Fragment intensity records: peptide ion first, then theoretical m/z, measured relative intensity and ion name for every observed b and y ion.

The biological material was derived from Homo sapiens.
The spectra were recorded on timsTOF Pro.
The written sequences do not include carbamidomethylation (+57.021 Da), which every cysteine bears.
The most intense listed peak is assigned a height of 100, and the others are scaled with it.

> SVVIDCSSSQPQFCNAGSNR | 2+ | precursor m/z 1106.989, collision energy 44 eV
376.194 51 y3
399.260 47 b4
433.215 51 y4
514.287 42 b5
618.295 75 y6
674.318 36 b6
761.350 38 b7
778.326 35 y7
925.394 6 y8
1063.472 63 b10
1150.506 59 y10
1278.564 15 y11
1288.584 41 b12
1365.596 47 y12
1452.628 100 y13

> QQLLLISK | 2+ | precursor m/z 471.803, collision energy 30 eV
234.145 64 y2
347.229 58 y3
370.208 87 b3
460.313 66 y4
483.293 49 b4
573.397 100 y5
596.377 79 b5
686.481 93 y6
796.493 79 b7

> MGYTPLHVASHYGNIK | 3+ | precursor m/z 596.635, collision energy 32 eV
216.134 55 y4^2
352.133 72 b3
431.261 72 y4
445.230 68 y8^2
453.180 53 b4
494.764 80 y9^2
563.294 81 y10^2
594.325 40 y5
619.836 92 y11^2
668.362 57 y12^2
718.886 76 y13^2
731.383 42 y6
764.854 64 b14^2
800.418 97 y14^2
818.416 24 y7
828.928 62 y15^2
889.453 100 y8
988.521 57 y9
1125.580 35 y10
1238.664 62 y11
1335.717 34 y12

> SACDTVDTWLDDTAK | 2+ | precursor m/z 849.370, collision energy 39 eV
218.150 64 y2
319.107 98 b3
319.198 59 y3
434.134 100 b4
434.225 74 y4
535.182 91 b5
549.251 51 y5
634.250 44 b6
662.336 62 y6
749.277 41 b7
848.415 43 y7
850.325 81 b8
949.463 80 y8
1064.490 57 y9
1149.488 8 b10
1163.558 45 y10
1264.606 20 y11
1379.542 33 b12
1379.633 50 y12

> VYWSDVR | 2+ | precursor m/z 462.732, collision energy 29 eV
274.187 64 y2
476.246 29 y4
536.250 52 b4
662.326 100 y5
825.389 23 y6

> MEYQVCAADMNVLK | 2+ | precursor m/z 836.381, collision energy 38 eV
261.090 84 b2
359.265 62 y3
424.154 90 b3
552.212 76 b4
651.281 80 b5
719.376 100 y6
861.450 46 y8
1021.481 52 y9
1120.549 73 y10

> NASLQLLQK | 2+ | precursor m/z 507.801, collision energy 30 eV
275.171 92 y2
388.255 87 y3
501.340 52 y4
514.262 100 b5
629.398 78 y5
742.482 47 y6
829.514 69 y7